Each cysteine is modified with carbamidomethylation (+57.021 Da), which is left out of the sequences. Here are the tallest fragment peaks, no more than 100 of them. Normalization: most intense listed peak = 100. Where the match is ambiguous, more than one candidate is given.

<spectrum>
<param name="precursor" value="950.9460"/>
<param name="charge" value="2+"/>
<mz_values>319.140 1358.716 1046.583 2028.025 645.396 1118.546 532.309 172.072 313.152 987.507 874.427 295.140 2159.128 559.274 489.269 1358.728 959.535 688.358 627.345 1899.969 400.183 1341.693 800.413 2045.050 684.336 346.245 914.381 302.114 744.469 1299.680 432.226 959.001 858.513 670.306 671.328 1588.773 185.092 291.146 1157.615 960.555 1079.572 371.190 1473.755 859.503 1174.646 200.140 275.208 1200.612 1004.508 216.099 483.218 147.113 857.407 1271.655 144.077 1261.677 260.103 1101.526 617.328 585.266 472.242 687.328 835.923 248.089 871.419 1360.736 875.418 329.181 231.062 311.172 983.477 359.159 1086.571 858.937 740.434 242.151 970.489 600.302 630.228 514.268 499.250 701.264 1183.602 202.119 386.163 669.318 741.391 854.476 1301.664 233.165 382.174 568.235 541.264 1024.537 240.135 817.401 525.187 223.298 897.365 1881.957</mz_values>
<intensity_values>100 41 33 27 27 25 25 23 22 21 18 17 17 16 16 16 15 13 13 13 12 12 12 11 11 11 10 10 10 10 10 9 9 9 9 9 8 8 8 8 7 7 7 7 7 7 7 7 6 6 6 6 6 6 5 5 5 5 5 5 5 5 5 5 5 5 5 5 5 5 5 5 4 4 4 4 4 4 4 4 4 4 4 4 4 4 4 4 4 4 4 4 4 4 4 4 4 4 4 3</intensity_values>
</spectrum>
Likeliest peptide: DDPSQSANVLGEAQKLND (0.99)
Molecular formula: C77H125N23O33
Precursor error: -1.9 ppm
Share of listed intensity explained: 28%
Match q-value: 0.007
Protein: Immunoglobulin G-binding protein A (spa, P38507)
Measured neutral mass: 1899.877 Da
Peptide ends: one end was not made by the enzyme
Fragment matches: {"b2": 231.06, "y2": 248.09, "int(PSQ-H2O)": 295.14, "int(PSQ)": 313.15, "int(LGEA)": 371.19, "int(GEAQ)": 386.16, "int(PSQS)": 400.18, "y4-NH3": 472.24, "y4": 489.27, "b5-H2O": 525.19, "y5-NH3": 600.30, "y5": 617.33, "b6": 630.23, "y6-NH3": 671.33, "y6": 688.36, "b7": 701.26, "y7": 817.40, "y16++": 835.92, "y8-NH3": 857.41, "y8": 874.43, "b17-H2O++": 875.42, "b9-NH3": 897.37, "b9": 914.38, "y9-NH3": 970.49, "y9": 987.51, "y10": 1086.57, "y11-NH3": 1183.60, "y11": 1200.61, "y12": 1271.66, "y13": 1358.72}

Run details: This one is from Saccharomyces cerevisiae. Digestion was done with trypsin. The instrument was Q Exactive HF. Charge deconvolution was applied to those fragments whose charge was readable.